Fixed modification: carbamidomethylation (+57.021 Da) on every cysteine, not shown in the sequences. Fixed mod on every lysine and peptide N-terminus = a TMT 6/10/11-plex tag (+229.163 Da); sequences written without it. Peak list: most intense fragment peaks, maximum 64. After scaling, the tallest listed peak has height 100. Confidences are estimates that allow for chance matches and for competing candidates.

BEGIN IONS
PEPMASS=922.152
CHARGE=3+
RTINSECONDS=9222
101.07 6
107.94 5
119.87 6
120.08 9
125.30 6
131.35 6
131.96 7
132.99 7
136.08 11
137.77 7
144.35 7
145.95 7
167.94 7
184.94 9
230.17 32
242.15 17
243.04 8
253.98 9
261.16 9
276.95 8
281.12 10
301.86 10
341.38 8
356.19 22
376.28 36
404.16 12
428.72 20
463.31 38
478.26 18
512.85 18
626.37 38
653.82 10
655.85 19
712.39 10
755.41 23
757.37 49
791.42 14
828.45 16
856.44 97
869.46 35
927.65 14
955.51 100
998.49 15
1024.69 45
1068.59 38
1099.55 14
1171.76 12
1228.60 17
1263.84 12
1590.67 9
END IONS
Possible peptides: {"SYYNVVLQNILETENEYSK": "confident, 99%"}
PTMs: only the fixed ones | Calculated monoisotopic mass: 2763.4373 Da | Share of listed intensity explained: 63% | Bond coverage: 12 of 18 | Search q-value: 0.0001 | Species: Felis catus | Neutral mass: 2763.434 Da | Stretches of unproven order: S1-N4, Q8-L11
Assignments: 376.28 [y1], 463.31 [y2], 626.37 [y3], 755.41 [y4], 869.46 [y5], 998.49 [y6], 1099.55 [y7], 1228.60 [y8], 757.37 [b4], 856.44 [b5], 955.51 [b6], 1068.59 [b7], 828.45 [a5], 242.15 [int. LQ], 356.19 [int. LQN], 101.07 [Imm-Q], 136.08 [Imm-Y], 230.17 [intact tag]

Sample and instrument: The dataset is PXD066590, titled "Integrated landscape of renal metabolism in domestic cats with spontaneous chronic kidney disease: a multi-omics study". The sample originates from Felis catus. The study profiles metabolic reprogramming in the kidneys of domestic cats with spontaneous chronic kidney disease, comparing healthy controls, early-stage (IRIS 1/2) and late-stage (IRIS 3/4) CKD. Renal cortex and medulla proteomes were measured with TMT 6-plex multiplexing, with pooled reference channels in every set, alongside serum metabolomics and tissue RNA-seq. Conditions of this sample: material: kidney medulla. Digest: trypsin. Instrument: Orbitrap Fusion Lumos.